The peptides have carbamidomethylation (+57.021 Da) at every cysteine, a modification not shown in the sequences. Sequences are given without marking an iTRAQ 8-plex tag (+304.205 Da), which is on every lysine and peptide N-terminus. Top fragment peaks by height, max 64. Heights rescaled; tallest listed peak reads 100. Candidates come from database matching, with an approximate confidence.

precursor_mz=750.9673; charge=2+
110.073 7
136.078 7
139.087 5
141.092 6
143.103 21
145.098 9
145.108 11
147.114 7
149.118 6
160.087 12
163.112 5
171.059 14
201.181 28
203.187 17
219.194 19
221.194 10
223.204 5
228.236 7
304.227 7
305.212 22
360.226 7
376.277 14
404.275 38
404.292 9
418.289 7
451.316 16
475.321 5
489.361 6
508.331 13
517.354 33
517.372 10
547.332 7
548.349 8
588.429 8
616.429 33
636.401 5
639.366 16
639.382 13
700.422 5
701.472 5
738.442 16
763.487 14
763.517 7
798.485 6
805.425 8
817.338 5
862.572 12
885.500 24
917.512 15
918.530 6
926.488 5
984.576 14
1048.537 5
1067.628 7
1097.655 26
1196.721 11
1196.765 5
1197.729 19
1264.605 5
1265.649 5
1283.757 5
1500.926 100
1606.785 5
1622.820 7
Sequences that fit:
#1 VLVFVMGK (confident)
Modifications: only the fixed ones
Precursor mass error: -10.6 ppm
Intensity explained: 46%
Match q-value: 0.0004
From protein: Profilin-2 (Pfn2, Q9JJV2)
Protein's organism: Mus musculus
Observed mass: 1499.920 Da
Residues the ladder does not order: none
Peak assignments:
451.32	y1
508.33	y2
639.38	y3
738.44	y4
885.50	y5
984.58	y6
1097.66	y7
404.28	b1
517.37	b2
616.43	b3
763.52	b4
862.57	b5
376.28	a1
489.36	a2
588.43	a3
1500.93	parent
360.23	LVF internal
305.21	tag ion

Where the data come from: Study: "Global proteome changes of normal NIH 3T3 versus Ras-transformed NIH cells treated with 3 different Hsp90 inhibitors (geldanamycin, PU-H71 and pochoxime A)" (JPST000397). In terms of species, the sample is from Mus musculus. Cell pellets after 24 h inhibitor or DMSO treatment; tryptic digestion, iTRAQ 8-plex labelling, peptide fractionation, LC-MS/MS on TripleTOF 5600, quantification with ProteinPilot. The sample: material: cultured fibroblast cells; time: 24 h treatment; medium: DMEM with 10% fetal bovine serum; mixed in run: normal NIH-3T3 and Ras-transformed NIH-3T3 cells treated with vehicle (DMSO), geldanamycin, PU-H71 or pochoxime A. Protein cleavage by trypsin. Instrument: TripleTOF 5600.